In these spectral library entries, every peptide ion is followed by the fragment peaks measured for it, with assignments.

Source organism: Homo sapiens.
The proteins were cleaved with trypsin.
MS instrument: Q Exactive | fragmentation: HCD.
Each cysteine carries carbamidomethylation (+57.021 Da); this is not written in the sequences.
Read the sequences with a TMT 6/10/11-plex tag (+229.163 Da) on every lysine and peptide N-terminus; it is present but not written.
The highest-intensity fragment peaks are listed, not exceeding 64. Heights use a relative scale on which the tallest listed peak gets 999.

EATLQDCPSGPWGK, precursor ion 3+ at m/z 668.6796
120.081	67	?
133.043	112	Imm-C(cam)
133.061	65	?
155.082	65	internal GP
159.092	71	Imm-W
167.082	70	?
175.119	136	?
176.160	73	?
186.088	72	?
224.103	89	?
230.170	999	intact tag
244.093	69	internal QD
248.181	269	?
256.144	95	internal PW-CO
284.140	64	internal PW
301.679	64	y3-NH3++
315.260	93	?
331.218	154	a1
343.254	148	?
358.719	128	y4++
359.028	147	?
359.212	146	b1
376.276	524	y1
420.203	82	?
430.251	153	b2
430.287	191	?
433.297	736	y2
445.262	64	?
463.308	208	?
477.324	77	?
489.359	99	?
513.287	151	b3-H2O
529.355	232	?
531.298	467	b3
558.346	69	?
559.328	163	?
562.376	80	?
586.374	171	?
603.402	88	?
616.388	66	a4
619.375	312	y3
644.381	331	b4
675.310	98	?
686.442	93	?
714.434	307	?
716.430	377	y4
744.379	83	?
772.440	282	b5
773.453	313	y5
774.378	71	?
776.508	94	?
777.512	95	?
780.317	143	?
860.483	178	y6
887.468	461	b6
912.369	82	?
957.540	174	y7
992.583	70	?
993.589	79	?
1019.503	107	a7
1047.496	110	b7
1112.487	94	?
1177.703	183	?
1178.706	215	?
Probability: 0.99

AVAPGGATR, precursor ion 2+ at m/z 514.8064
144.077	79	?
155.081	65	internal PG
158.092	276	y1-NH3
175.119	728	y1
176.160	49	?
186.153	68	?
188.159	72	?
212.103	192	internal PGG
216.135	48	?
229.129	49	?
229.167	46	?
230.113	47	internal GAT
230.170	885	intact tag
241.129	63	?
248.181	141	?
255.145	143	?
259.140	223	y2-NH3
273.212	367	a1
276.167	49	y2
283.140	248	internal APGG
301.207	790	b1
312.166	45	?
313.197	121	?
326.182	45	?
330.177	54	y3-NH3
354.177	49	?
366.177	107	?
372.281	211	a2
384.186	80	internal PGGAT
400.275	776	b2
401.214	66	?
402.199	46	?
443.318	129	a3
444.219	59	y5-NH3
446.244	63	?
450.781	56	?
461.246	55	y5
471.313	999	b3
480.257	51	?
482.258	48	?
492.792	96	?
498.266	176	?
506.235	51	?
523.263	46	?
524.247	48	?
541.273	429	y6-NH3
558.299	538	y6
600.356	62	?
612.312	103	y7-NH3
625.385	143	b5
629.336	347	y7
654.414	65	a6
682.408	468	b6
725.452	171	a7
728.405	388	y8
753.445	320	b7
799.442	303	?
810.467	52	?
853.450	86	?
856.460	76	?
870.479	461	?
871.478	998	?
873.488	619	?
874.487	743	?
Probability: 0.99

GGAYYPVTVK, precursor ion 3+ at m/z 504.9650
120.081	20	?
136.076	545	Imm-Y
149.045	24	?
167.055	57	?
169.133	227	internal PV-CO
173.128	69	internal VT-CO
175.119	23	?
188.159	21	?
197.129	96	internal PV
201.123	18	internal VT
230.170	224	intact tag
248.180	86	?
280.165	61	internal PVT-H2O
287.191	26	b1
298.176	30	internal PVT
316.218	17	a2
331.254	22	?
344.213	89	b2
359.248	19	y1-NH3
365.239	18	?
375.273	16	?
376.276	559	y1
387.255	193	a3
400.984	58	?
402.962	15	?
415.250	529	b3
418.995	352	?
473.328	18	?
475.344	278	y2
532.366	20	?
549.315	16	?
550.319	355	a4
558.382	27	y3-H2O
575.390	17	?
576.392	705	y3
577.312	35	?
578.313	999	b4
586.375	25	?
657.447	20	y4-H2O
675.460	123	y4
697.385	19	?
713.382	267	a5
740.376	20	?
741.377	499	b5
772.512	103	y5
Probability: 0.99

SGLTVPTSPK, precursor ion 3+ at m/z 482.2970
120.081	127	?
136.076	101	?
159.092	174	?
171.076	37	?
171.113	144	internal GL
173.149	59	?
175.119	95	?
176.160	77	?
181.097	192	internal PT-H2O
188.160	38	?
199.108	86	internal PT
230.170	999	intact tag
237.168	193	y2++
240.134	31	?
248.181	413	?
267.160	33	?
268.129	109	?
271.678	35	y3-H2O++
294.218	89	?
306.678	66	?
317.203	76	b1
320.676	38	?
365.239	35	?
374.223	287	b2
376.276	951	y1
385.270	33	?
386.260	31	?
390.201	81	?
411.760	34	?
444.302	35	?
448.977	234	?
449.311	277	?
454.981	71	?
455.315	194	y2-H2O
459.313	257	a3
463.306	40	?
468.782	159	?
472.326	35	?
473.328	967	y2
487.308	588	b3
489.361	34	?
494.332	67	?
503.286	40	?
505.320	37	?
544.329	259	?
544.368	68	?
547.825	33	?
560.360	494	y3
570.346	569	b4-H2O
588.355	997	b4
593.899	88	?
594.401	158	?
596.404	86	?
602.906	33	?
603.909	40	?
640.344	70	?
643.402	102	y4-H2O
659.429	161	a5
661.407	166	y4
669.416	146	b5-H2O
671.392	237	?
687.424	206	b5
713.406	35	?
758.458	159	y5
Probability: 0.99